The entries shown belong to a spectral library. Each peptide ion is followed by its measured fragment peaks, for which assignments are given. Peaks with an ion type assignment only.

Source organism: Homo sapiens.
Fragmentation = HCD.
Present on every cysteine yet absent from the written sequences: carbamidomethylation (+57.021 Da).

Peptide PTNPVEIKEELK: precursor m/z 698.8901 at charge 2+
102.056 <0.18> (E immonium),
129.103 <0.46> (y1-H2O),
130.086 <0.14> (y1-NH3),
147.113 <0.50> (y1),
171.113 <0.38> (a2),
181.097 <0.30> (b2-H2O),
197.129 <0.08> (internal PV),
199.107 <0.36> (b2),
212.104 <0.09> (internal NP),
216.098 <0.14> (internal TN),
260.197 <0.27> (y2),
295.141 <0.69> (b3-H2O),
311.171 <0.07> (internal NPV),
313.151 <0.41> (b3),
326.173 <0.08> (internal PVE),
440.214 <0.08> (internal NPVE),
518.279 <0.06> (y4),
542.817 <0.34> (y9²⁺),
590.829 <0.06> (y10-H2O²⁺),
591.324 <0.07> (y10-NH3²⁺),
599.835 <0.27> (y10²⁺),
646.370 <0.18> (y5),
759.460 <0.17> (y6),
888.507 <0.26> (y7),
987.568 <0.17> (y8),
1084.627 <1.00> (y9),
1198.663 <0.22> (y10),
1299.719 <0.07> (y11)
Certainty: 99%